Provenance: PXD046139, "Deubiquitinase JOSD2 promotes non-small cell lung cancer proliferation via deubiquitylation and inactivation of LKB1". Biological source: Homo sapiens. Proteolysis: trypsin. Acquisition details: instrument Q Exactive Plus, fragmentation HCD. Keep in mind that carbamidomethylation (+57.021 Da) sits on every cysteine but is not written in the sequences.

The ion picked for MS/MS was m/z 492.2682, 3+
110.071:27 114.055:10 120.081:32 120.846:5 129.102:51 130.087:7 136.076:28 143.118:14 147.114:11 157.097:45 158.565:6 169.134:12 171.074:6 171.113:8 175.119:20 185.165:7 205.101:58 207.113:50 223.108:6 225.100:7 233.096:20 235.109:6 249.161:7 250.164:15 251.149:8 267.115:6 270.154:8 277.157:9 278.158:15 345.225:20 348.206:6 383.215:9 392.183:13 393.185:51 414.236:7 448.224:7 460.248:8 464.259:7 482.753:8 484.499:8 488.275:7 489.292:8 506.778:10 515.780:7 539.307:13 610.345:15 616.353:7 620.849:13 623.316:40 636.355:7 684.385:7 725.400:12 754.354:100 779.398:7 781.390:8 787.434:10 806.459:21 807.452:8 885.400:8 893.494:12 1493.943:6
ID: SFPLHSPVAGVAHR [near certain]
Chemical formula: C67H103N21O17 | Calculated mass: 1473.7841 Da | Precursor error: -0.9 ppm | Bond coverage: 8 of 13 | From protein: Neuralized-like protein 4 (NEURL4, Q96JN8) | Location: 902-915 | Organism: Homo sapiens | Neutral mass: 1473.783 Da
Peak annotations:
207.113  a2
120.081  immonium F
110.071  immonium H
806.459  y8
175.119  y1
610.345  y6
620.849  y12(2+)
539.307  y5
893.494  y9
506.778  y10-18(2+)
383.215  y3
270.154  y5(2+)
515.780  y10(2+)
414.236  y12(3+)
348.206  int(PLH)
235.109  b2